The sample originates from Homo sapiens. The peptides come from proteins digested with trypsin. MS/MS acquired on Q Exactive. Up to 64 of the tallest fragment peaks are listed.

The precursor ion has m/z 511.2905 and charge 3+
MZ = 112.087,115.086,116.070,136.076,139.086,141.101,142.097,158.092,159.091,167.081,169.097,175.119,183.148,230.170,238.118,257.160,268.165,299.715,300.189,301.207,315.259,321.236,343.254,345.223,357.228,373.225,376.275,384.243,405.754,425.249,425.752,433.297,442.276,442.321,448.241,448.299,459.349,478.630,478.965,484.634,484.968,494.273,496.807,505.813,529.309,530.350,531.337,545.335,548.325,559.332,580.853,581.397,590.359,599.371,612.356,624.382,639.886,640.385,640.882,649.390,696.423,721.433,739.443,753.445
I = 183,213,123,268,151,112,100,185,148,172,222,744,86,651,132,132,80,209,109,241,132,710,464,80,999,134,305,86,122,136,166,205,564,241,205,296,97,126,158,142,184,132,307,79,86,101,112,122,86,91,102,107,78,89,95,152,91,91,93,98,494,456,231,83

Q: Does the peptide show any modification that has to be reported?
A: Yes; a TMT 6/10/11-plex tag on the N-terminus and phosphorylation on S7.

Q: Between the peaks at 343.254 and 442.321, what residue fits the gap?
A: Observed difference: 99.067. Matching residue: valine (V). Residue mass: 99.068.

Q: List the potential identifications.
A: [TMT6plex]-LVRDPLS[Phospho]PAVR
Chance of being right: 99%
Not ruled out: none close

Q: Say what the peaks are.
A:
175.119  y1
345.223  y3
442.276  y4
343.254  b1
442.321  b2
299.715  b3++
357.228  b4++
405.754  b5++
158.092  y1-NH3
257.160  y2-NH3
425.249  y4-NH3
624.382  y6-H3PO4
721.433  y7-H3PO4
581.397  b3-NH3
696.423  b4-NH3
496.807  b7-H3PO4++
545.335  b8-H3PO4++
580.853  b9-H3PO4++
315.259  a1
478.630  prec-H3PO4+++
141.101  int. PA-CO
169.097  int. PA
268.165  int. PAV
112.087  Imm-R-NH3
230.170  cleaved tag
478.965  prec-H3PO4+++ isotope

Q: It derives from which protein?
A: Mitochondrial fission regulator 2 (MTFR2, Q6P444), residues 113 to 123.

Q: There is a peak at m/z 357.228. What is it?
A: m/z 357.228 = b4++; the first 4 residues (LVRD), charge 2+.

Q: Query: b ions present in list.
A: b1, b2, b3, b4 and b5.